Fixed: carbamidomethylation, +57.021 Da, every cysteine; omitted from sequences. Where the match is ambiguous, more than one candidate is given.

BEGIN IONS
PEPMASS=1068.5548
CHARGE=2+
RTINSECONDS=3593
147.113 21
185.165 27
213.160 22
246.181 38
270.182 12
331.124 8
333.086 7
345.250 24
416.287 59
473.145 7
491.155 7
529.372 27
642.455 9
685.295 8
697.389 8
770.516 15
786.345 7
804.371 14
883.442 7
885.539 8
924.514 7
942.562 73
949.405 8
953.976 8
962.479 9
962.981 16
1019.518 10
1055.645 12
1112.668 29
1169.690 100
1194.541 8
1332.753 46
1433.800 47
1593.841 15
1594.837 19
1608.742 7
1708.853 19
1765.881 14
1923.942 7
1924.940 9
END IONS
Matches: {"VLGTGN(deam)CTYGGIGDQIIAVVK": 0.99}
PTMs: deamidation on N6
Calculated mass: 2135.0933 Da
Bond coverage: 19 of 20
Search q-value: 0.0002
Neutral mass: 2135.095 Da
Order not fixed by the main ion series: V1-L2
Assigned peaks: 147.113 is y1, 185.165 is a2, 213.160 is b2, 246.181 is y2, 270.182 is b3, 331.124 is int GTGN(deam), 333.086 is int GN(deam)C, 345.250 is y3, 416.287 is y4, 529.372 is y5, 642.455 is y6, 685.295 is b7-H2O, 770.516 is y7, 786.345 is b8-H2O, 883.442 is y17(2+), 885.539 is y8, 942.562 is y9, 949.405 is b9-H2O, 962.479 is y19(2+), 962.981 is y19(2+) M+1, 1055.645 is y10, 1112.668 is y11, 1169.690 is y12, 1194.541 is b12, 1332.753 is y13, 1433.800 is y14, 1593.841 is y15, 1594.837 is y15 M+1, 1708.853 is y16, 1765.881 is y17, 1923.942 is y19, 1924.940 is y19 M+1

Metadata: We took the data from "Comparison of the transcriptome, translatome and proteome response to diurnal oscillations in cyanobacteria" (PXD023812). The sample derives from Synechocystis sp. PCC 6803 substr. GT-I. The sample: strain: PCC 6803 substrain GT-I; material: cells; medium: BG-11; setting: turbidostat photobioreactor, artificial day-night light regime, 7% CO2. The peptides result from digestion with trypsin. The fragmentation method was HCD, and the measurements were made on Q Exactive HF.